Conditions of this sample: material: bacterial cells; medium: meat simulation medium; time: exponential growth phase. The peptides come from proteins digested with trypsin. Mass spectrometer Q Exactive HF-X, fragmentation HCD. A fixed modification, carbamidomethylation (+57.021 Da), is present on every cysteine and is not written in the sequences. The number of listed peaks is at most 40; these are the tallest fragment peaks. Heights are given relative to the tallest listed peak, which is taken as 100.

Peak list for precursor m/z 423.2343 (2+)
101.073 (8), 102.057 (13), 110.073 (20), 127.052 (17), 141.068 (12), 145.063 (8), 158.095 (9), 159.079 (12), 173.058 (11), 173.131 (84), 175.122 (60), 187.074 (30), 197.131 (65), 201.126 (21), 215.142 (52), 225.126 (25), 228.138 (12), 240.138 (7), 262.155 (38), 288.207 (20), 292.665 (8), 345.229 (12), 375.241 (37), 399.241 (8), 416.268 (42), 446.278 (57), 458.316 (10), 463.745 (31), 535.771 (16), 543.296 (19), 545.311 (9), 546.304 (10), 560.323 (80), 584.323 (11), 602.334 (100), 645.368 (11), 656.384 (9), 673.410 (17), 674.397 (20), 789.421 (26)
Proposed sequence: GDLNAISR
ID confidence: 99%
PTMs: none; Calculated monoisotopic mass: 844.4403 Da; Explained intensity: 33%; Bond coverage: 6 of 7; Protein's organism: Brochothrix thermosphacta; Precursor neutral mass: 844.454 Da
Annotation:
m/z 560.323: y5
m/z 175.122: y1
m/z 446.278: y4
m/z 262.155: y2
m/z 375.241: y3
m/z 543.296: y5-NH3
m/z 673.410: y6
m/z 173.058: b2
m/z 158.095: y1-NH3
m/z 656.384: y6-NH3
m/z 145.063: a2
Further peaks fit a co-eluting peptide: SLGSHDSEIAVR (3+, m/z 424.22): b2 201.126, y3 345.229, y4 458.316, y6 674.397, y7 789.421